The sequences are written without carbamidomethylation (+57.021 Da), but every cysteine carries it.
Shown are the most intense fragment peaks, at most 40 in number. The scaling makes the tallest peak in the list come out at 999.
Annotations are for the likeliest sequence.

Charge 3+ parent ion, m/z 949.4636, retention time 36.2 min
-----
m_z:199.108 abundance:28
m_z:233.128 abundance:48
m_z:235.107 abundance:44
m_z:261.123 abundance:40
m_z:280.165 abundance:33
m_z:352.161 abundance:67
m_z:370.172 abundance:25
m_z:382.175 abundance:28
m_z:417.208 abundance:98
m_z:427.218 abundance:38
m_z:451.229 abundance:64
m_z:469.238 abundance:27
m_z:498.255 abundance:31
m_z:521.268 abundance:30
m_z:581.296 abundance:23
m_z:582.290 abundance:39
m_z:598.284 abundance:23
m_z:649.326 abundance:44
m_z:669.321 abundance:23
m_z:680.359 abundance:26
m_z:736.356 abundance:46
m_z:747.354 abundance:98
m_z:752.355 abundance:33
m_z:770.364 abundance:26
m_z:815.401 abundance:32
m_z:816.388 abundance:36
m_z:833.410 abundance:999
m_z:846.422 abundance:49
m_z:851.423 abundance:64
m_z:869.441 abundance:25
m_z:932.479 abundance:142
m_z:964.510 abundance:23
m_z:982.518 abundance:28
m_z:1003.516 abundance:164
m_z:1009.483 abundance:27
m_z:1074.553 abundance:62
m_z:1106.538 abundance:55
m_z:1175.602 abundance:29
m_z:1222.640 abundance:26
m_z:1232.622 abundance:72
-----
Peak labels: {"521.268": "y5", "649.326": "y7", "736.356": "y8", "833.410": "y9", "417.208": "y9 2+", "932.479": "y10", "1003.516": "y11", "1074.553": "y12", "1175.602": "y13", "1232.622": "y14", "370.172": "b4", "469.238": "b5", "598.284": "b6", "669.321": "b7", "770.364": "b8", "869.441": "b9", "982.518": "b10", "815.401": "y9-H2O", "816.388": "y9-NH3", "352.161": "b4-H2O", "451.229": "b5-H2O", "752.355": "b8-H2O", "851.423": "b9-H2O", "964.510": "b10-H2O", "199.108": "internal PT", "427.218": "internal PTVE", "498.255": "internal PTVEA"}
Potential peptides:
1) GNPTVEATVLLEDGSMGTAAVPSGASTGTR (99%)
Molecular formula: C117H196N34O46S
Calculated mass: 2845.3764 Da
Bond coverage: 16 of 29
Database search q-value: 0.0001
Protein match: Enolase (eno, B5Y9E0)
Species: Coprothermobacter proteolyticus

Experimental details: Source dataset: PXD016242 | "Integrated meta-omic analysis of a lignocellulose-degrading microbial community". Recorded for this sample: organism: SEM1b microbial consortium (Ruminiclostridium thermocellum, Coprothermobacter proteolyticus, Methanothermobacter thermautotrophicus and others); material: cells from culture; medium: spruce cellulose medium; time: 18 h. Protease for the digest: trypsin. These are HCD spectra acquired on Q Exactive.